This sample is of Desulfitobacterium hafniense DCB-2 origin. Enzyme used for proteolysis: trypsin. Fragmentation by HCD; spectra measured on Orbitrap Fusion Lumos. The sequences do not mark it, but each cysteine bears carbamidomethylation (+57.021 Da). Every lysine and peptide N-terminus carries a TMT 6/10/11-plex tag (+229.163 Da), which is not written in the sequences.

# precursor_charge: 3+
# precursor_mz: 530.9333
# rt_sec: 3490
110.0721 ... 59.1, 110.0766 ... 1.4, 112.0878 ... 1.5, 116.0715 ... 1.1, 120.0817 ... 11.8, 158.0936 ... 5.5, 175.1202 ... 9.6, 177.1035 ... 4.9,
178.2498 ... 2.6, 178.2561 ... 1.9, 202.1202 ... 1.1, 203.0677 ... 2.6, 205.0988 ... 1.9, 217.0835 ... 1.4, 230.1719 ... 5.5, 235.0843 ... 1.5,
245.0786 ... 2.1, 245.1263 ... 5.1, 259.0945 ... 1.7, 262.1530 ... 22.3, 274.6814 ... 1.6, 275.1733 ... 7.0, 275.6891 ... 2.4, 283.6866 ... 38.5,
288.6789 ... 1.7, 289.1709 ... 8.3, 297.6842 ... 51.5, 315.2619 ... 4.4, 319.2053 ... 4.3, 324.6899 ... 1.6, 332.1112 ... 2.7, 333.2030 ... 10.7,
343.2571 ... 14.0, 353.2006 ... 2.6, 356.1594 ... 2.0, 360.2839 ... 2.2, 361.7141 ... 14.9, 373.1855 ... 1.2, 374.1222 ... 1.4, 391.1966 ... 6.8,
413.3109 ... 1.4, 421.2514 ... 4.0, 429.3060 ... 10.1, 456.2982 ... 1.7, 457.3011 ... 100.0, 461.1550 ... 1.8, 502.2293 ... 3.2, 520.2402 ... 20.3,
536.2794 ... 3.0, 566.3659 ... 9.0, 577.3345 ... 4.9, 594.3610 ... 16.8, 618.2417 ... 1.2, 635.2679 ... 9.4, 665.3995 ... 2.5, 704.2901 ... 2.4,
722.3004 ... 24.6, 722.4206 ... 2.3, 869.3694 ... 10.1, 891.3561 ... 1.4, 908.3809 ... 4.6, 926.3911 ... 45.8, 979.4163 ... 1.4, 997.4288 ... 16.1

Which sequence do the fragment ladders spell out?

Neutral mass 1589.778 Da (precursor m/z 530.9333, 3+).

Stepping through the y ions from the C-terminus, beginning from water plus a proton (19.018):
y1 175.1202: +156.1024 = R
y2 262.1530: +87.0328 = S
y3 391.1966: +129.0436 = E
y4 520.2402: +129.0436 = E
y5 635.2679: +115.0277 = D
y6 722.3004: +87.0325 = S
y7 869.3694: +147.0690 = F
y8 926.3911: +57.0217 = G
y9 997.4288: +71.0377 = A
From the last y ion to the whole peptide (MH+): 593.36 = unidentified residues

b ions in order from the N-terminus, measured from a proton (1.007):
b1 343.2571: +342.2498 = L/I with the terminal +229.16
b2 457.3011: +114.0440 = N
b3 594.3610: +137.0599 = H
b4 665.3995: +71.0385 = A
b5 722.4206: +57.0211 = G

The matching peptide is LNHAGFSDEESR; 1589.764 Da is its calculated mass. Note that the steps do not separate L from I.

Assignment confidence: 99%
Labelled peaks:
ion	m/z
imm H	110.0721
imm R-NH3	112.0878
imm F	120.0817
y1-NH3	158.0936
y1	175.1202
internal-GF-CO	177.1035
internal-SD	203.0677
internal-GF	205.0988
internal-ES	217.0835
cleaved tag	230.1719
internal-DE	245.0786
y2-NH3	245.1263
internal-EE	259.0945
y2	262.1530
b3-H2O^2	288.6789
b3-NH3^2	289.1709
b3^2	297.6842
a1	315.2619
b4-NH3^2	324.6899
internal-SDE	332.1112
b4^2	333.2030
b1	343.2571
b5-NH3^2	353.2006
b5^2	361.7141
y3-H2O	373.1855
internal-DEE	374.1222
y3	391.1966
a2	429.3060
b2	457.3011
internal-SDEE	461.1550
y4-H2O	502.2293
y4	520.2402
b8^2	536.2794
a3	566.3659
b3-NH3	577.3345
b3	594.3610
y5-NH3	618.2417
y5	635.2679
b4	665.3995
y6-H2O	704.2901
y6	722.3004
b5	722.4206
y7	869.3694
y8-H2O	908.3809
y8	926.3911
y9-H2O	979.4163
y9	997.4288